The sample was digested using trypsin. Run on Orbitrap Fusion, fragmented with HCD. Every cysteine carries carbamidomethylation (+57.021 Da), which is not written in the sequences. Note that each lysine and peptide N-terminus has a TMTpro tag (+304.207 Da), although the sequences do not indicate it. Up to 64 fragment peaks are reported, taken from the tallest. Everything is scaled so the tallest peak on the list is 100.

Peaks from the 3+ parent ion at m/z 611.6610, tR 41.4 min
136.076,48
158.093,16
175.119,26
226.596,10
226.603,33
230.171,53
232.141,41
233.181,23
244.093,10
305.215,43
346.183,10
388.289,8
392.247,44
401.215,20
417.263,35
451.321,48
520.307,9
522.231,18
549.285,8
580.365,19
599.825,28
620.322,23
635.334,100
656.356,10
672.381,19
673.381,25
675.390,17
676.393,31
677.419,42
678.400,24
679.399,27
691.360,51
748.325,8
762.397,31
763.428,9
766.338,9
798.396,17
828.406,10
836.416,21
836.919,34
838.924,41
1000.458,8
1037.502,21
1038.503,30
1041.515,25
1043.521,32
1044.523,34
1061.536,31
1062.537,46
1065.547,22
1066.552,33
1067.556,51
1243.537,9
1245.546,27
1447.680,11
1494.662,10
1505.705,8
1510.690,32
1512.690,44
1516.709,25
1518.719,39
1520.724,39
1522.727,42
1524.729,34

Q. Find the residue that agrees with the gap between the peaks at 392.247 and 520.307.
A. The separation is 128.060, consistent with glutamine (Q) at residue mass 128.059.

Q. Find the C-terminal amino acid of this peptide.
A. The residue is lysine (K).

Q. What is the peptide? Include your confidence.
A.
* SQDYSDRPEK: 99%

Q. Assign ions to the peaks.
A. 635.334 (b3), 136.076 (immonium Y), 451.321 (y1), 392.247 (b1), 305.215 (tag ion), 677.419 (y3), 417.263 (y4 2+), 599.825 (y7 2+), 580.365 (y2), 522.231 (YSDR internal), 798.396 (b4), 520.307 (b2), 1000.458 (b6)

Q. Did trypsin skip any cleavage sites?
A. The peptide contains none.

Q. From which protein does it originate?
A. Regulating synaptic membrane exocytosis protein 1 (Rims1, Q9JIR4), residues 346 to 355.

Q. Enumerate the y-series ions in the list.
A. y1, y2, y3, y4 and y7.

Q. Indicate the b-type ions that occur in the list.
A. b1, b2, b3, b4 and b6.